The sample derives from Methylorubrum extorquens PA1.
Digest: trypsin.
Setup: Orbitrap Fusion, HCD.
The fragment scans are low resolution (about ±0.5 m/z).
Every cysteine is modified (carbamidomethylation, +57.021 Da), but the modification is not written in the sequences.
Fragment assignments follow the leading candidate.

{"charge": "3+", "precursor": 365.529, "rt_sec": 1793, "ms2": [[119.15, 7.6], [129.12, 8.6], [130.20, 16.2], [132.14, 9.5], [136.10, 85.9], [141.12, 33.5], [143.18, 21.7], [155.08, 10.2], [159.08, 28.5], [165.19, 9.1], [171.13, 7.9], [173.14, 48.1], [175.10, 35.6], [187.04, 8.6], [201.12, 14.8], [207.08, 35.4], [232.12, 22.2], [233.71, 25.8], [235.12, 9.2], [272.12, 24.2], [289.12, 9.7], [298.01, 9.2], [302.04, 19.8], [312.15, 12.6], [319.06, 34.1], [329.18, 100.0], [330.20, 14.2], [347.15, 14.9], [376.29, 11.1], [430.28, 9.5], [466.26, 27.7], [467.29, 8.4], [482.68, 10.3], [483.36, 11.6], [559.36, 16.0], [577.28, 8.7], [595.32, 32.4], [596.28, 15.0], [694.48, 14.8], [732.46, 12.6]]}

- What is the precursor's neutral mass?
  Neutral mass = 3 × (m/z − 1.00728) = 1093.565 Da.

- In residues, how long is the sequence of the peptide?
  A total of 9 residues.

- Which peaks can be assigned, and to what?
  imm W 159.08; y3 2+ 165.19; y1 175.10; y4 2+ 233.71; y2 272.12; y5 2+ 298.01; y3-NH3 312.15; y3 329.18; y4 466.26; y4 iso1 467.29; y5-H2O 577.28; y5 595.32; y5 iso1 596.28; y6 694.48

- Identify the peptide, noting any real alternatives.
  1. LWTVEHGPR	confident, 99%

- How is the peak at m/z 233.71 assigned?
  m/z 233.71 = y4 2+; the last 4 residues (HGPR), charge 2+.

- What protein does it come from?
  PQQ-dependent aldose sugar dehydrogenase (Asd), signal peptide (yliI, A0A1P8QND1), residues 287 to 295 (other genes whose proteins hold it: 2).

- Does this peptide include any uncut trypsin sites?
  None present.

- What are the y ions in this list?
  y1, y2, y3, y4, y5 and y6.